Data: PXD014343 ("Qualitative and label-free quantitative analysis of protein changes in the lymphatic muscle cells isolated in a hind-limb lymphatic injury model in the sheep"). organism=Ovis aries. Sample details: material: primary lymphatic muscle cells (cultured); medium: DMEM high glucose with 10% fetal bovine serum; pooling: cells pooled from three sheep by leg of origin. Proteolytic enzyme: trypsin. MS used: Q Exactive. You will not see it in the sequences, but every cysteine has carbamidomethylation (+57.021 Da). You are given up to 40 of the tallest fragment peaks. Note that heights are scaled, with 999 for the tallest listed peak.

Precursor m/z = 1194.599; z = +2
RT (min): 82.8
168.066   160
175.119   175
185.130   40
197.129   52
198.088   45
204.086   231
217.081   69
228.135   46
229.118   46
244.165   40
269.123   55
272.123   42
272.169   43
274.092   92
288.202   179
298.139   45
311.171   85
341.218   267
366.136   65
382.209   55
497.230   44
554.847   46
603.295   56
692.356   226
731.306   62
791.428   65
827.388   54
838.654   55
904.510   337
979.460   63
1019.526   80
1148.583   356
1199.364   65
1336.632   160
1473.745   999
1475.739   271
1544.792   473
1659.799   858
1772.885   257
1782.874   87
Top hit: GAASLSEIDAPLDEDIVSSTEIR
Match confidence: fairly confident, 90%
Mods: none | Theoretical neutral mass: 2387.1704 Da | Matched intensity: 66% | Observed mass: 2387.183 Da
Peak labels:
  175.119 y1
  217.081 SE internal
  229.118 ID internal
  269.123 b4-18
  288.202 y2
  382.209 b5-18
  692.356 y6
  791.428 y7
  904.510 y8
  1019.526 y9
  1148.583 y10
  1473.745 y13
  1544.792 y14
  1659.799 y15
  1772.885 y16